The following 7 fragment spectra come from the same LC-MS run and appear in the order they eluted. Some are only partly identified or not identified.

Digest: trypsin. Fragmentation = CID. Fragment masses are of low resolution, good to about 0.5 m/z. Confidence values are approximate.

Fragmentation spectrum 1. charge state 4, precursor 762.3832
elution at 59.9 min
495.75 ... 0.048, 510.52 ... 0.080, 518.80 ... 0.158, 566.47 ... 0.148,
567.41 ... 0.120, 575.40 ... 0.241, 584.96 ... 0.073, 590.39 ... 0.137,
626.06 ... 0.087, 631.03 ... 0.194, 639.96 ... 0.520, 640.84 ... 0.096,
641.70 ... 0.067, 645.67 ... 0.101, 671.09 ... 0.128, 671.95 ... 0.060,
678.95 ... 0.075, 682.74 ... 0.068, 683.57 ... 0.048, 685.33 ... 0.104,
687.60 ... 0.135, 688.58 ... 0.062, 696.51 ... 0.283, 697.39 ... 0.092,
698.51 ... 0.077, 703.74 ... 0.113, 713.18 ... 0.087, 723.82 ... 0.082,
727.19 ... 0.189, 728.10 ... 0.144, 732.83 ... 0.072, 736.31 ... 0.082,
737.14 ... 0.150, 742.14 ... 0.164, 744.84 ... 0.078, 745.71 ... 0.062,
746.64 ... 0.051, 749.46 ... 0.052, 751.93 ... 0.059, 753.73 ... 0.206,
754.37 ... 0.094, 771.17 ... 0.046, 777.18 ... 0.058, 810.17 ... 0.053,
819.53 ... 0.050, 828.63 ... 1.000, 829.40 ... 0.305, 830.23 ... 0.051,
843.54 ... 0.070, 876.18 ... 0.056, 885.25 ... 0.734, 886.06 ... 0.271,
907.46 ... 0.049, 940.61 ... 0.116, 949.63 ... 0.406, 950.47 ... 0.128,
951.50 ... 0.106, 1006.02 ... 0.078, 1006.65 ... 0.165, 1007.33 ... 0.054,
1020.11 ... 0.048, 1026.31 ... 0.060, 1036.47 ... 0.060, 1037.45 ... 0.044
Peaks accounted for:
ion	m/z
b10^2	518.80
b11^2	575.40
b12^2	639.96
b13^2	696.51
b14^2	753.73
y15^2	828.63
y16^2	885.25
y17^2	949.63
y18^2	1006.02
b10	1036.47
b10 isotope	1037.45
Best candidate: QGSLHVGDEILEIN(+0.98)GTNVTNHSVDQLQK, moderate / QGSLHVGDEILEINGTN(+0.98)VTNHSVDQLQK, very weak

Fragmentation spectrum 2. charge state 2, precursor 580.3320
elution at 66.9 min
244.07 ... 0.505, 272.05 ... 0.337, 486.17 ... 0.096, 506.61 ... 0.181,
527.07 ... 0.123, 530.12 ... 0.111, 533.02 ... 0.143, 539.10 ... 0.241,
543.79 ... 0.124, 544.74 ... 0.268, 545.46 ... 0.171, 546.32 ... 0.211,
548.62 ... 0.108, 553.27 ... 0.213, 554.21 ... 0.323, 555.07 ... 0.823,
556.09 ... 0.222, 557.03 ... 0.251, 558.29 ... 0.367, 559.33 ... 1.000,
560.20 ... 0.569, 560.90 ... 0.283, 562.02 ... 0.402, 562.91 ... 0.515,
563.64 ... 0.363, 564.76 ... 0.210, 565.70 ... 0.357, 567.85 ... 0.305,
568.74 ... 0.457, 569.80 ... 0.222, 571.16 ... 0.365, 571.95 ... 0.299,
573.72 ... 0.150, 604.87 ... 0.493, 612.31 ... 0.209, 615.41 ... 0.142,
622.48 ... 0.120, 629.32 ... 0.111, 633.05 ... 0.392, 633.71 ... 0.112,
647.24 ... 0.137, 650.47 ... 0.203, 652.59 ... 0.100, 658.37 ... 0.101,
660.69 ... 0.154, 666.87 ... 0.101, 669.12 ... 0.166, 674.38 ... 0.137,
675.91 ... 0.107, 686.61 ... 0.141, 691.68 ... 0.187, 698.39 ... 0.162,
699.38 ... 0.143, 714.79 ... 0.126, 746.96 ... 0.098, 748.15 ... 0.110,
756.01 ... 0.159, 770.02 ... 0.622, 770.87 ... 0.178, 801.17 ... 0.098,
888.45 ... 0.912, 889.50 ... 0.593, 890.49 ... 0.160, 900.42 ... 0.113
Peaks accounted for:
ion	m/z
a2	244.07
b2	272.05
y4	486.17
parent-18^2	571.16
y5	615.41
b6	674.38
y8	888.45
y8 isotope	889.50
b8	900.42
Best candidate: D(+57.02)VSSVELLLK, very weak / (+57.02)-DVSSVELLLK, very weak

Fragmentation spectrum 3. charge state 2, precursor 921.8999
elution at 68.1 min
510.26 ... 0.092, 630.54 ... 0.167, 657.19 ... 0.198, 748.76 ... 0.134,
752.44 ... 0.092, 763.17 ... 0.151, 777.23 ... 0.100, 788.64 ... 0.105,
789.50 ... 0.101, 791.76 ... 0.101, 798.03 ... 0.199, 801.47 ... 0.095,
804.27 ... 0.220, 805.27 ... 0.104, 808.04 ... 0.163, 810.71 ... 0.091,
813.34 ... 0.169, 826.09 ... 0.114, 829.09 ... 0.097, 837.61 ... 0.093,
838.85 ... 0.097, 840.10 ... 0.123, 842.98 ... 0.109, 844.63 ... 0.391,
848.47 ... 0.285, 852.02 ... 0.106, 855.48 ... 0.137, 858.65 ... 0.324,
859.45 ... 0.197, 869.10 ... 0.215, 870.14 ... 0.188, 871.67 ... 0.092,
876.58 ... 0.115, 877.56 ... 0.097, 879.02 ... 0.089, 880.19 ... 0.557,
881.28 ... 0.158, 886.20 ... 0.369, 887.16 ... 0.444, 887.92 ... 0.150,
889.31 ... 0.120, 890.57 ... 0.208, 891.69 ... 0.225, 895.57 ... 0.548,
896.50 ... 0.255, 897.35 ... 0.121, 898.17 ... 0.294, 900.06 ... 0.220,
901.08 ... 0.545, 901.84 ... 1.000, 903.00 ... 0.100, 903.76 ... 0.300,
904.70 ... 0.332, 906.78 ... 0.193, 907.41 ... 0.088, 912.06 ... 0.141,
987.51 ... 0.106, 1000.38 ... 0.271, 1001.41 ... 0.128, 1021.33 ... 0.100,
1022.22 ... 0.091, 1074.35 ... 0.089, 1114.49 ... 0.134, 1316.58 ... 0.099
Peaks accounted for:
ion	m/z
y4	510.26
y5	657.19
y13^2	798.03
y6	804.27
y6 isotope	805.27
y14^2	848.47
y8	1000.38
y8 isotope	1001.41
b9-18	1021.33
y9	1114.49
y11	1316.58
Best candidate: FTYDN(+0.98)SNPVFFDGYR, strong
Theoretical neutral mass: 1841.7897 Da
Explained intensity: 15%
Bond coverage: 8 of 14
Residues the ladder does not order: Y3-D4, N5-S6, P8-V9, D12-R15

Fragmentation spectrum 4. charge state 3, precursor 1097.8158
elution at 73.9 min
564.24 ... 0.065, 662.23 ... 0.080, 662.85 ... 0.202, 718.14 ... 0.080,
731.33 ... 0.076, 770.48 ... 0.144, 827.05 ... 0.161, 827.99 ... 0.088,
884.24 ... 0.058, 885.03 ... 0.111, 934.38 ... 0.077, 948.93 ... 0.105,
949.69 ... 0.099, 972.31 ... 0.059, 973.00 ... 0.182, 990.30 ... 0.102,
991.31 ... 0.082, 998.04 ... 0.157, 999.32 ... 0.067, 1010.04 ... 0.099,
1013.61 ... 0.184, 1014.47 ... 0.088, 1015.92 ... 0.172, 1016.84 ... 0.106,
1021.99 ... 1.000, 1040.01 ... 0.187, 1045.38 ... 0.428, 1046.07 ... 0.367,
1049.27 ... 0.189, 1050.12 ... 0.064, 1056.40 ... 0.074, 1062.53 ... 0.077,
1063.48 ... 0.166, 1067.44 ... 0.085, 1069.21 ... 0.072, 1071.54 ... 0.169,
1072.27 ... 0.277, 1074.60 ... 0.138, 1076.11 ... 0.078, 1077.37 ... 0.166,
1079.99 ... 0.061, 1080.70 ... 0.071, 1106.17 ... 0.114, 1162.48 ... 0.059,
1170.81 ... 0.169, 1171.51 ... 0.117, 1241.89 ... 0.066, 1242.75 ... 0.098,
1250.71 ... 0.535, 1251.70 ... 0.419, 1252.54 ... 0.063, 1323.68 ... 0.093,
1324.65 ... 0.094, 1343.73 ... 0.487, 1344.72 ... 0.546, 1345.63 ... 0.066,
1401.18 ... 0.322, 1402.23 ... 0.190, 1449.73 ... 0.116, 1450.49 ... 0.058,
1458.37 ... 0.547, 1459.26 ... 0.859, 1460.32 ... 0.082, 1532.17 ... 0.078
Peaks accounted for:
ion	m/z
y9^2	564.24
y6	731.33
y13^2	770.48
y14^2	827.05
y16^2	948.93
y8	990.30
y8 isotope	991.31
y17^2	1013.61
y26^3	1045.38
y18^2	1049.27
b9-18	1063.48
y19^2	1106.17
y20^2	1170.81
y21^2	1250.71
y11	1323.68
b23^2	1324.65
y22^2	1343.73
y23^2	1401.18
y24^2	1458.37
y25^2	1532.17
Best candidate: ASAFNN(+0.98)WC(+57.02)ENAEEDLSEPVHC(+57.02)VSLNEIR, moderate / ASAFNNWC(+57.02)EN(+0.98)AEEDLSEPVHC(+57.02)VSLNEIR, very weak / ASAFN(+0.98)NWC(+57.02)ENAEEDLSEPVHC(+57.02)VSLNEIR, very weak

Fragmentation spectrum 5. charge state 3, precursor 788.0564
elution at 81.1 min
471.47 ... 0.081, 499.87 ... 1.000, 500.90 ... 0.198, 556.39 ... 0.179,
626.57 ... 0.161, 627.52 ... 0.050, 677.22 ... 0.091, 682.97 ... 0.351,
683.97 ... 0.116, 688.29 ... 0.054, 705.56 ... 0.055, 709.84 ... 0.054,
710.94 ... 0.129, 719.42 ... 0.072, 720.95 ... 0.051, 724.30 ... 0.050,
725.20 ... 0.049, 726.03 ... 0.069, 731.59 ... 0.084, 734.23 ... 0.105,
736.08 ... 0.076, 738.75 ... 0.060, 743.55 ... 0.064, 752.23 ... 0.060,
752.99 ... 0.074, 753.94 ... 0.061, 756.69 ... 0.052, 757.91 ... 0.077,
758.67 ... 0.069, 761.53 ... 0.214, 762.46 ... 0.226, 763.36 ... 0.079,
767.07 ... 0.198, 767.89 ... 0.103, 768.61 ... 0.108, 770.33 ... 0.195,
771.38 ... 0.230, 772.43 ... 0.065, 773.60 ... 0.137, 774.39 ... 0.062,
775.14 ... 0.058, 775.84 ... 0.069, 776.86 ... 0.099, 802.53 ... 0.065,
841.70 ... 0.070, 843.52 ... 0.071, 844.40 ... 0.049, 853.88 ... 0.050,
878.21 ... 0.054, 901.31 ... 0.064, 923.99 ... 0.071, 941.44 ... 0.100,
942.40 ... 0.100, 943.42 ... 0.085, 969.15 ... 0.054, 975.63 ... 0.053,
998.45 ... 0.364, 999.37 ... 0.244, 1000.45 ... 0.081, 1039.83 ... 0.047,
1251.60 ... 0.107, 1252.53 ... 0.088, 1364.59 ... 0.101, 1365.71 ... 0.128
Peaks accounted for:
ion	m/z
y9^2	499.87
y10^2	556.39
b11^2	626.57
b6	677.22
b12^2	682.97
b13^2	731.59
y14-18^2	776.86
y15^2	843.52
y8	901.31
y9	998.45
y9 isotope	999.37
b11	1251.60
b11 isotope	1252.53
b12	1364.59
Best candidate: SLESFLDC(+57.02)SLVLPPTD(+57.02)APSEK, very weak / SLESFLDC(+57.02)SLVLPPTDAPSE(+57.02)K, very weak

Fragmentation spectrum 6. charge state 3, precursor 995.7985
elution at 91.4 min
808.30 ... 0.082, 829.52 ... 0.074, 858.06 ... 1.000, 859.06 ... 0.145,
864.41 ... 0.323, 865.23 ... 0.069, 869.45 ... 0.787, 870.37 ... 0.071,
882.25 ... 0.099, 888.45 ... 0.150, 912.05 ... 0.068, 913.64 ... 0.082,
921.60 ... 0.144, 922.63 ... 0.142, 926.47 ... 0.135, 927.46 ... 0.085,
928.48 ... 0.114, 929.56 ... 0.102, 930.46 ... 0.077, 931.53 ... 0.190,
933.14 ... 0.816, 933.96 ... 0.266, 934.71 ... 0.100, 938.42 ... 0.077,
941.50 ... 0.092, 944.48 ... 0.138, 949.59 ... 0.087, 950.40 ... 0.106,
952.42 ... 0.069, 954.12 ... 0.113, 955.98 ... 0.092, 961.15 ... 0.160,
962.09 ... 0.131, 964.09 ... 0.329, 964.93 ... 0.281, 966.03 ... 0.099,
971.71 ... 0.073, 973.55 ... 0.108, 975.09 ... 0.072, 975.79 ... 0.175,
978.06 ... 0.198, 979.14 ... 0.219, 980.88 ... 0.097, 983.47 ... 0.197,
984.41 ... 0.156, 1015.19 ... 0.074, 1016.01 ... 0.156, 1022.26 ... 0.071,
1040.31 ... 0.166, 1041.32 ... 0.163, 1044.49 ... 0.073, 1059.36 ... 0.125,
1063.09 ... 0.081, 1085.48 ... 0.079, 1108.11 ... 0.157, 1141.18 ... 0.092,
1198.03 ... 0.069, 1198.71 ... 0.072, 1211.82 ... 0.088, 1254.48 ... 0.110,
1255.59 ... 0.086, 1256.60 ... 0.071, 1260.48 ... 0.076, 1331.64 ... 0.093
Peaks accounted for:
ion	m/z
b14^2	829.52
y7-18	864.41
y7-18 isotope	865.23
y7	882.25
y17^2	964.09
y8	983.47
y8 isotope	984.41
y9 or b9-18	1040.31
Best candidate: QVEVDAQQC(+57.02)MLEILDTAGTEQFTAMR selected as M+1, weak

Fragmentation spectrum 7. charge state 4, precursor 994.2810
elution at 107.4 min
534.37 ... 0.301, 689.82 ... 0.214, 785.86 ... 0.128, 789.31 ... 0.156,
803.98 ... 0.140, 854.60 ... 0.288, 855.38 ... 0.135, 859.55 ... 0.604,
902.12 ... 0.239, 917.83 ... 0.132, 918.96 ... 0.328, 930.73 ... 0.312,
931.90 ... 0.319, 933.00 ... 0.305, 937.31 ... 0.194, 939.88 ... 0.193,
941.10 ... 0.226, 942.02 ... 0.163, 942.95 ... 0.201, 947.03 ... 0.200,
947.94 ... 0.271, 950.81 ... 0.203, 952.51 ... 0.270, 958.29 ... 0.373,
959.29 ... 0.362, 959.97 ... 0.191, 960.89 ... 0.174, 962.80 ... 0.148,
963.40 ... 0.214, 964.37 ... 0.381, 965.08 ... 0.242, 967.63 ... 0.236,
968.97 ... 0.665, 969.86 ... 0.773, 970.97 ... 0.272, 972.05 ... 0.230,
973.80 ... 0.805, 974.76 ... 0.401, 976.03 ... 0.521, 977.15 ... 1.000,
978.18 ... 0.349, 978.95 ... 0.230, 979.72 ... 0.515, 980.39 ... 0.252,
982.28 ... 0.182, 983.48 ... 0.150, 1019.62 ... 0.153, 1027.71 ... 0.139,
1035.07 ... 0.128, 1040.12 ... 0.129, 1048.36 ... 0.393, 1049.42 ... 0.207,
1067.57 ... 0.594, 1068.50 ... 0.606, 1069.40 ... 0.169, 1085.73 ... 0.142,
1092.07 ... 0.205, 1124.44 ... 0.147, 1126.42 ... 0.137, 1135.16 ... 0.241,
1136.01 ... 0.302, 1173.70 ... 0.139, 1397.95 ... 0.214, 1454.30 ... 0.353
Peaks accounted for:
ion	m/z
y10^2	534.37
b12^2	689.82
y9-18	952.51
y19^2	964.37
y10	1067.57
y13	1397.95
Best candidate: FYTDPVEAVKDIPN(+0.98)GATLLVGGFGLC(+57.02)GIPENLIGALLK selected as M+1, weak